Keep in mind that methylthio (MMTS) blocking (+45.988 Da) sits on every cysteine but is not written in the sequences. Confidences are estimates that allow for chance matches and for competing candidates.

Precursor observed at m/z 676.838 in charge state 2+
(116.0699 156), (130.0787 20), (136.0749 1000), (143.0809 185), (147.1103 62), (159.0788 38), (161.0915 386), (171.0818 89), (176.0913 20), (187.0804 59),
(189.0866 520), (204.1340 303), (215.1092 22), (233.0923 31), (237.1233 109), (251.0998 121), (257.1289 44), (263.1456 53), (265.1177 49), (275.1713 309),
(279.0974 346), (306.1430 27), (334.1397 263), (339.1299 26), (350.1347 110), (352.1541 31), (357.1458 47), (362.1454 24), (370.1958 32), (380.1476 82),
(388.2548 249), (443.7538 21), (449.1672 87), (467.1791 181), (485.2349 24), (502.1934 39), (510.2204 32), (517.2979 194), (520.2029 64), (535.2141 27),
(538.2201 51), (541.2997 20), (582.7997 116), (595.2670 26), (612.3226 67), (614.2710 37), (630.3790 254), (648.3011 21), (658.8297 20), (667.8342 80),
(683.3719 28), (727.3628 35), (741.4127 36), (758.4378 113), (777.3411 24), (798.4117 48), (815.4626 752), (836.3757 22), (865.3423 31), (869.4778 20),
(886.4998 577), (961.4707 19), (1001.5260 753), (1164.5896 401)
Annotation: immonium Y = 136.0749, y1 = 147.1103, a2 = 161.0915, b2 = 189.0866, y2 = 204.1340, internal TY-CO = 237.1233, internal TY = 265.1177, y3 = 275.1713, internal YD = 279.0974, b3-H2O = 334.1397, internal YDA = 350.1347, b3 = 352.1541, internal TYD = 380.1476, y4 = 388.2548, y9++ = 443.7538, b4-H2O = 449.1672, b4 = 467.1791, a5 = 510.2204, y5 = 517.2979, b5-H2O = 520.2029, b5 = 538.2201, y11++ = 582.7997, y6 = 630.3790, precursor-H2O++ = 667.8342, y7-NH3 = 741.4127, y7 = 758.4378, y8 = 815.4626, b8 = 836.3757, y9-NH3 = 869.4778, y9 = 886.4998, y10 = 1001.5260, y11 = 1164.5896
Ranking:
* STYDAGQLELAGK	99%
Chemical formula: C58H93N15O22; Calculated monoisotopic mass: 1351.6620 Da; Matched intensity: 84%; Cleavages seen: 11 of 12; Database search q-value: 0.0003; Protein's organism: Heligmosomoides polygyrus; Precursor neutral mass: 1351.661 Da; Order not shown by the fragments: S1-T2

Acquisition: The origin of the sample is Heligmosomoides polygyrus bakeri. Conditions of this sample: material: excretory-secretory products; time: L4 stage (6 days post infection). Peptides were generated by digestion with trypsin. MS instrument: LTQ Orbitrap Elite.